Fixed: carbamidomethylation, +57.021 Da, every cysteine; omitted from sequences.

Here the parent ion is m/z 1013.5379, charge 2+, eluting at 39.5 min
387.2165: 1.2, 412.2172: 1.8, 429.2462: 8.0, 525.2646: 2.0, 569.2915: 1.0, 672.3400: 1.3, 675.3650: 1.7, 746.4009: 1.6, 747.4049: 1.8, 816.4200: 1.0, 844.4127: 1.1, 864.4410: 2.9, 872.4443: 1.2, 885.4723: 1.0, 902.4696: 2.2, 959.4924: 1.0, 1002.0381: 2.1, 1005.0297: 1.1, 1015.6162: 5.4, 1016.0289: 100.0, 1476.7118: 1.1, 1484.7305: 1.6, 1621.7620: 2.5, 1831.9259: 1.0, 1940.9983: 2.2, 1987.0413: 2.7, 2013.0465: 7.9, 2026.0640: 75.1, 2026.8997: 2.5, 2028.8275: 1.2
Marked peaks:
ion	m/z
y4	429.2462
b7	675.3650
b8 +A	746.4009
b14	1484.7305
y4-NH3	412.2172
precursor-NH3++	1005.0297
precursor	2026.0640
Top hit: KSTSGTLAPMTYVFIPANK (low, 60%); none of these (low, 40%)

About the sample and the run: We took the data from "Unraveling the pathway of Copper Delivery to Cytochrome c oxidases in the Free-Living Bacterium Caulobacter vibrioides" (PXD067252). The sample material stems from Caulobacter vibrioides NA1000. The sample: strain: NA1000; material: whole cells. The peptides result from digestion with trypsin. These spectra were measured on timsTOF Pro.